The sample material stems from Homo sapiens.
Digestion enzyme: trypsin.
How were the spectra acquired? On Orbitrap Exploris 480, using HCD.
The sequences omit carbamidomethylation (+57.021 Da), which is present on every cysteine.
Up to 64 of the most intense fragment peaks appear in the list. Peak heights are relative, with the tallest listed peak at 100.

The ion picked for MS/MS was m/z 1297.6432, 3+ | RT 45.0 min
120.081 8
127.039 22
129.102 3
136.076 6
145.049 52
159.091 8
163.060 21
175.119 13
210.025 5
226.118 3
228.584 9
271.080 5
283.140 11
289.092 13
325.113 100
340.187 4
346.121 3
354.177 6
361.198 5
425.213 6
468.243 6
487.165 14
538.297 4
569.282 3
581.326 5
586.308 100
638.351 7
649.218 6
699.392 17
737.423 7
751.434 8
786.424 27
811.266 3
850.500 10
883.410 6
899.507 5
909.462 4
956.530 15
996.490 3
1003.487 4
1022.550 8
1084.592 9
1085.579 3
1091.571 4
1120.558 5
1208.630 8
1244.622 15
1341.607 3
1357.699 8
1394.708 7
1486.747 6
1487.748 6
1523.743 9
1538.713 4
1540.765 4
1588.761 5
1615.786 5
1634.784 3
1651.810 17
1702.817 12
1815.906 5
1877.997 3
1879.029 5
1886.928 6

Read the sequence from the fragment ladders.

For the precursor at m/z 1297.6432 in charge state 3+, the neutral mass is 3889.908 Da.

y ladder from the C-terminus, baseline water + proton = 19.018:
y1 175.119: +156.101 = R
y2 361.198: +186.079 = W
y4 586.308: +225.110 = a gap, perhaps P + Q
y5 699.392: +113.084 = L/I
y6 786.424: +87.032 = S
y7 899.507: +113.083 = L/I
y8 956.530: +57.023 = G
y9 1084.592: +128.062 = Q
y10 1244.622: +160.030 = C(+57.02)
y11 1357.699: +113.077 = L/I
y12 1486.747: +129.048 = E
y13 1615.786: +129.039 = E
y14 1702.817: +87.031 = S
y15 1815.906: +113.089 = L/I
y16 1886.928: +71.022 = A
From the last y ion to the intact peptide (MH+): 2003.99 = a stretch that the mass alone does not identify

b ions read from the N-terminal end; the starting point is a proton (1.007):
b? 340.187: +339.180 = a stretch that the mass alone does not identify
b? 581.326: +241.139 = a gap, perhaps L/I + Q
b? 638.351: +57.025 = G
b? 751.434: +113.083 = L/I
b? 850.500: +99.066 = V
b? 1022.550: +172.050 = a gap, perhaps D + G
b? 1208.630: +186.080 = W
b? 1394.708: +186.078 = W
b? 1523.743: +129.035 = E
b? 1651.810: +128.067 = Q

b 1651.810 plus y 1886.928 differs from the neutral mass plus two protons by 353.18 = a stretch that the mass alone does not identify

Result: (339.180 Da)(241.139 Da)GLV(172.050 Da)WWEQ(353.18 Da)ALSEELCQGLSL(225.110 Da)WR, incomplete where a mass is shown. Each L may be isoleucine.

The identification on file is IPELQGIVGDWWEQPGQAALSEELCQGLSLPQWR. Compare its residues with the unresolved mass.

The gap of 339.180 is IPE, calculated 339.179.
The gap of 241.139 is LQ, calculated 241.143.
The gap of 172.050 is GD, calculated 172.048.
The gap of 353.18 is PGQA, calculated 353.170.
The gap of 225.110 is PQ, calculated 225.111.
Peptide mass: 3889.910 Da (calculated).

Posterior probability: 98%
Identified fragments: 586.308 y4, 786.424 y6, 699.392 y5, 1651.810 b14, 956.530 y8, 1244.622 y10, 175.119 y1, 1702.817 y14, 283.140 internal QPG, 850.500 b8, 1523.743 b13, 1084.592 y9, 1022.550 b10, 159.091 immonium W, 751.434 b7, 1208.630 b11, 1357.699 y11, 638.351 b6, 1394.708 b12, 354.177 internal PGQA, 1487.748 y12 iso1, 425.213 internal PGQAA, 468.243 internal PELQ, 1486.747 y12, 1886.928 y16, 1120.558 y20(2+), 1815.906 y15, 581.326 b5, 899.507 y7, 1615.786 y13, 361.198 y2, 340.187 b3, 538.297 internal PGQAAL, 1634.784 b14-NH3, 569.282 y4-NH3, 226.118 internal QP